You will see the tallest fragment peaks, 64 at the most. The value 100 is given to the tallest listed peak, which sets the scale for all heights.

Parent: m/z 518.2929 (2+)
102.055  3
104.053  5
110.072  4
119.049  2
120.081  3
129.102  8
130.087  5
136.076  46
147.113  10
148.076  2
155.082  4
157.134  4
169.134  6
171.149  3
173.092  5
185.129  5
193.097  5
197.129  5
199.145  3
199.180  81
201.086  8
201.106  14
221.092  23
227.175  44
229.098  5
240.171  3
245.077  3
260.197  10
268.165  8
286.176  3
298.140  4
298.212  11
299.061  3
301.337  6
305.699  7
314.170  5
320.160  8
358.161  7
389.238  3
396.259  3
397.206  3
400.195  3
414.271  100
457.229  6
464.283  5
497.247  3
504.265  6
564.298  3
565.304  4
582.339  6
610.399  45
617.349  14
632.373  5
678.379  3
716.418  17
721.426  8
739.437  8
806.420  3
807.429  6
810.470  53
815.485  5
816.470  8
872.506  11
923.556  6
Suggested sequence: YGVVLDEIK
Reliability: very likely, 90%
Modifications: none | Elemental formula: C48H78N10O15 | Error: +6.2 ppm | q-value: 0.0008
Identified fragments:
y1 147.113
y2 260.197
y3 389.238
y4 504.265
y5 617.349
y6 716.418
y7 815.485
y8 872.506
b2 221.092
b3 320.160
y1-H2O 129.102
y1-NH3 130.087
a2 193.097
int LDE 358.161
int VLDE 457.229
imm(E) 102.055
imm(Y) 136.076

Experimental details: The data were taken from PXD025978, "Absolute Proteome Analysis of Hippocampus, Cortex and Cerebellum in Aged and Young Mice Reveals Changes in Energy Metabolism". Taxon: Mus musculus. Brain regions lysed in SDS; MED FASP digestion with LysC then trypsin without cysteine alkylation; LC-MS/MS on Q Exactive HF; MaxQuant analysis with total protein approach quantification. Conditions of this sample: strain: C57BL/10J; extract: SDS lysate, MED FASP LysC and trypsin digest. The peptides result from digestion with trypsin. Which instrument and fragmentation? Q Exactive HF and HCD.